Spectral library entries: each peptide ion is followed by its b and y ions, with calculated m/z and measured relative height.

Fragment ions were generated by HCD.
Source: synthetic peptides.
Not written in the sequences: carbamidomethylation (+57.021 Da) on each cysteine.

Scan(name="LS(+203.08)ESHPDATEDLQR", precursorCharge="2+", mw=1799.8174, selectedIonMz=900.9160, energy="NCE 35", peaks=[
    (175.119, 6, "y1"),
    (303.178, 2, "y2"),
    (416.262, 18, "y3"),
    (522.751, 2, "y9^2"),
    (531.289, 5, "y4"),
    (591.281, 7, "y10^2"),
    (634.797, 2, "y11^2"),
    (660.331, 2, "y5"),
    (699.318, 1, "y12^2"),
    (761.379, 3, "y6"),
    (832.416, 26, "y7"),
    (947.443, 6, "y8"),
    (1044.496, 100, "y9"),
    (1181.555, 6, "y10"),
    (1268.587, 5, "y11")
])

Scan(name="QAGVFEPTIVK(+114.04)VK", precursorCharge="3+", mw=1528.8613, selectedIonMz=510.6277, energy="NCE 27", peaks=[
    (147.113, 6, "y1"),
    (200.103, 6, "b2"),
    (246.181, 12, "y2"),
    (257.124, 3, "b3"),
    (294.197, 6, "y4^2"),
    (350.739, 6, "y5^2"),
    (356.193, 14, "b4"),
    (449.790, 100, "y7^2"),
    (488.319, 46, "y3"),
    (503.261, 15, "b5"),
    (514.311, 1, "y8^2"),
    (587.388, 75, "y4"),
    (587.845, 1, "y9^2"),
    (632.304, 22, "b6"),
    (700.472, 33, "y5"),
    (801.519, 16, "y6"),
    (830.404, 7, "b8"),
    (898.572, 22, "y7"),
    (943.488, 2, "b9")
])

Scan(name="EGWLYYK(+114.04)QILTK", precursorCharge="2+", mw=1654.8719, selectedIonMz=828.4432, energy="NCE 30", peaks=[
    (147.113, 20, "y1"),
    (248.160, 33, "y2"),
    (361.245, 28, "y3"),
    (373.151, 74, "b3"),
    (474.329, 18, "y4"),
    (486.235, 19, "b4"),
    (602.387, 28, "y5"),
    (642.372, 10, "y9^2"),
    (735.411, 10, "y10^2"),
    (844.525, 40, "y6"),
    (1007.588, 84, "y7"),
    (1170.652, 100, "y8"),
    (1283.736, 27, "y9")
])

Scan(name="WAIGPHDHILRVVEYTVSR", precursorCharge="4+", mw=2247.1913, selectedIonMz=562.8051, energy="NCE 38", peaks=[
    (175.119, 28, "y1"),
    (181.113, 2, "y3^2"),
    (258.124, 21, "b2"),
    (262.151, 10, "y2"),
    (361.219, 15, "y3"),
    (462.267, 18, "y4"),
    (491.284, 5, "y12^3"),
    (554.809, 6, "y9^2"),
    (575.313, 26, "y14^3"),
    (607.664, 18, "y15^3"),
    (611.351, 26, "y10^2"),
    (625.330, 26, "y5"),
    (626.671, 32, "y16^3"),
    (630.000, 1, "b16^3"),
    (664.366, 7, "y17^3"),
    (667.893, 28, "y11^2"),
    (688.045, 7, "y18^3"),
    (692.034, 1, "b18^3"),
    (698.386, 1, "b12^2"),
    (736.423, 100, "y12^2"),
    (754.373, 20, "y6"),
    (793.936, 57, "y13^2"),
    (853.441, 13, "y7"),
    (862.466, 28, "y14^2"),
    (910.992, 11, "y15^2"),
    (939.503, 27, "y16^2"),
    (952.510, 11, "y8"),
    (1027.511, 1, "b9")
])

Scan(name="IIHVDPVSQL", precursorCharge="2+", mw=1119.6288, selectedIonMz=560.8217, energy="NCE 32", peaks=[
    (132.102, 18, "y1"),
    (227.175, 2, "b2"),
    (260.160, 10, "y2"),
    (289.668, 4, "b5^2"),
    (338.195, 19, "b6^2"),
    (347.193, 11, "y3"),
    (364.234, 61, "b3"),
    (387.729, 3, "b7^2"),
    (431.245, 7, "b8^2"),
    (463.303, 34, "b4"),
    (543.314, 5, "y5"),
    (578.330, 100, "b5"),
    (675.382, 58, "b6"),
    (774.451, 51, "b7"),
    (861.483, 10, "b8"),
    (989.541, 9, "b9")
])

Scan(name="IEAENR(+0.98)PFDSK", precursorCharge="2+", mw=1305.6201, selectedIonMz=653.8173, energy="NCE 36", peaks=[
    (147.113, 5, "y1"),
    (234.145, 24, "y2"),
    (243.134, 43, "b2"),
    (314.171, 8, "b3"),
    (349.172, 13, "y3"),
    (443.214, 2, "b4"),
    (496.240, 7, "y4"),
    (497.235, 1, "y8^2"),
    (557.257, 2, "b5"),
    (593.293, 100, "y5"),
    (750.378, 2, "y6"),
    (864.421, 3, "y7"),
    (993.464, 1, "y8"),
    (1064.501, 4, "y9")
])

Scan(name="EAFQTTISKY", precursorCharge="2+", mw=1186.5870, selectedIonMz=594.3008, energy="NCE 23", peaks=[
    (182.081, 77, "y1"),
    (201.087, 46, "b2"),
    (310.176, 48, "y2"),
    (348.155, 15, "b3"),
    (397.208, 100, "y3"),
    (420.727, 15, "y7^2"),
    (476.214, 11, "b4"),
    (494.261, 62, "y8^2"),
    (503.764, 12, "b9^2"),
    (510.292, 36, "y4"),
    (529.779, 5, "y9^2"),
    (577.262, 9, "b5"),
    (611.340, 47, "y5"),
    (678.309, 4, "b6"),
    (712.388, 77, "y6"),
    (791.393, 5, "b7"),
    (840.446, 34, "y7"),
    (878.425, 5, "b8"),
    (987.515, 29, "y8"),
    (1006.520, 5, "b9"),
    (1058.552, 3, "y9")
])

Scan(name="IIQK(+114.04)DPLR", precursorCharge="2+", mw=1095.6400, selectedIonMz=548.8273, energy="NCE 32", peaks=[
    (175.119, 12, "y1"),
    (227.175, 16, "b2"),
    (288.203, 2, "y2"),
    (355.234, 5, "b3"),
    (385.256, 52, "y3"),
    (435.743, 17, "y6^2"),
    (492.285, 17, "y7^2"),
    (500.283, 18, "y4"),
    (712.399, 3, "b5"),
    (742.421, 42, "y5"),
    (870.479, 100, "y6"),
    (983.563, 13, "y7")
])

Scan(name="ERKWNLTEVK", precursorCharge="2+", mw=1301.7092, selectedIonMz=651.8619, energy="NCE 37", peaks=[
    (147.113, 93, "y1"),
    (246.181, 69, "y2"),
    (286.151, 13, "b2"),
    (357.688, 4, "b5^2"),
    (375.224, 9, "y3"),
    (414.246, 9, "b3"),
    (464.754, 8, "b7^2"),
    (476.271, 12, "y4"),
    (529.275, 23, "b8^2"),
    (578.809, 6, "b9^2"),
    (587.341, 7, "y9^2"),
    (589.356, 5, "y5"),
    (600.325, 6, "b4"),
    (703.398, 2, "y6"),
    (714.368, 26, "b5"),
    (827.452, 18, "b6"),
    (889.478, 4, "y7"),
    (928.500, 19, "b7"),
    (1017.573, 5, "y8"),
    (1057.542, 100, "b8"),
    (1156.611, 12, "b9")
])

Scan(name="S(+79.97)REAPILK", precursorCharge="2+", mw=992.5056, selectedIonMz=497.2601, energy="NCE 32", peaks=[
    (147.113, 100, "y1"),
    (260.197, 65, "y2"),
    (311.123, 10, "b5^2"),
    (373.281, 2, "y3"),
    (413.761, 16, "y7^2"),
    (453.149, 1, "b3"),
    (470.334, 6, "y4"),
    (524.186, 35, "b4"),
    (541.371, 3, "y5"),
    (621.239, 2, "b5"),
    (670.413, 5, "y6"),
    (734.323, 31, "b6"),
    (847.407, 6, "b7")
])

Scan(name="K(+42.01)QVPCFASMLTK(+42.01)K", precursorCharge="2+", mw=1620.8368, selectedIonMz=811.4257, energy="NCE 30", peaks=[
    (299.171, 96, "b2"),
    (317.218, 5, "y2"),
    (398.240, 57, "b3"),
    (418.266, 7, "y3"),
    (531.350, 6, "y4"),
    (612.809, 13, "y10^2"),
    (662.344, 5, "y11^2"),
    (749.423, 7, "y6"),
    (820.460, 7, "y7"),
    (967.528, 6, "y8"),
    (1127.559, 5, "y9"),
    (1224.612, 100, "y10"),
    (1323.680, 15, "y11")
])

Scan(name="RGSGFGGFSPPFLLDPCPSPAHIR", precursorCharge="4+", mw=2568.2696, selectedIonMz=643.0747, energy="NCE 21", peaks=[
    (297.180, 2, "y5^2"),
    (310.151, 2, "b7^2"),
    (383.685, 4, "b8^2"),
    (389.222, 5, "y7^2"),
    (427.201, 13, "b9^2"),
    (475.728, 5, "b10^2"),
    (505.252, 2, "b5"),
    (517.764, 21, "y9^2"),
    (524.254, 2, "b11^2"),
    (540.617, 3, "y14^3"),
    (562.273, 2, "b6"),
    (572.968, 100, "y15^3"),
    (575.277, 5, "y10^2"),
    (593.352, 6, "y5"),
    (597.788, 2, "b12^2"),
    (601.979, 14, "y16^3"),
    (619.295, 12, "b7"),
    (631.819, 6, "y11^2"),
    (654.330, 3, "b13^2"),
    (688.361, 5, "y12^2"),
    (710.872, 1, "b14^2"),
    (761.895, 5, "y13^2"),
    (766.363, 19, "b8"),
    (768.386, 3, "b15^2"),
    (777.437, 11, "y7"),
    (810.422, 41, "y14^2"),
    (853.395, 59, "b9"),
    (858.948, 41, "y15^2"),
    (902.464, 7, "y16^2"),
    (1034.520, 5, "y9")
])